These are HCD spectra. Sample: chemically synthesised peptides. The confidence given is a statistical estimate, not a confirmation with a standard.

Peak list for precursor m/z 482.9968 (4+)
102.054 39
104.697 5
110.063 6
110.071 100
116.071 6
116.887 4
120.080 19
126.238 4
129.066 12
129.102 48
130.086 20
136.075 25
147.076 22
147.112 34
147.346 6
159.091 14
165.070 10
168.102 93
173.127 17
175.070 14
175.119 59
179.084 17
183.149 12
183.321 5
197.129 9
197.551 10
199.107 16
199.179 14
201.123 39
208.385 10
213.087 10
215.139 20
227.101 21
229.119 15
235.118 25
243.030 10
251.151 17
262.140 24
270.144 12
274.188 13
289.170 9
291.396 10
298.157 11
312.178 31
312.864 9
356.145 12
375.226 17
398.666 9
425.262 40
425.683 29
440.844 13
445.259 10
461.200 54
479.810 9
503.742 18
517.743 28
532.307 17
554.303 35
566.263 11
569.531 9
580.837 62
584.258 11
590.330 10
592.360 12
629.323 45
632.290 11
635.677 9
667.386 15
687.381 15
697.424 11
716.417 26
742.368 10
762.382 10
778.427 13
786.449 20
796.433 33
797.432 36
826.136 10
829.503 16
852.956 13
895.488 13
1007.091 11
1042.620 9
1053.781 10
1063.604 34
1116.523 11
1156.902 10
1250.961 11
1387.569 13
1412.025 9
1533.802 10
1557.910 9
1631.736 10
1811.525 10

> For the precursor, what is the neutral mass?
A neutral mass of 1927.958 Da follows from (m/z − 1.00728) × 4.

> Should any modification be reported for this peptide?
No, none.

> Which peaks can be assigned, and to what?
175.119: y1 +R | 312.178: y2 +H | 425.262: y3 +L | 554.303: y4 +E | 667.386: y5 +L | 796.433: y6 +E | 227.101: b2 +PE | 356.145: b3 +E | 584.258: b5 +LD | 425.683: b7 2+ +EH | 461.200: b8 2+ +A | 517.743: b9 2+ +L | 778.427: y6-H2O | 199.107: a2 | 102.054: imm E | 110.071: imm H

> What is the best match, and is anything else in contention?
PEELDEHALVELELHR
Match probability: 99%

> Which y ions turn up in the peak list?
y1, y2, y3, y4, y5 and y6.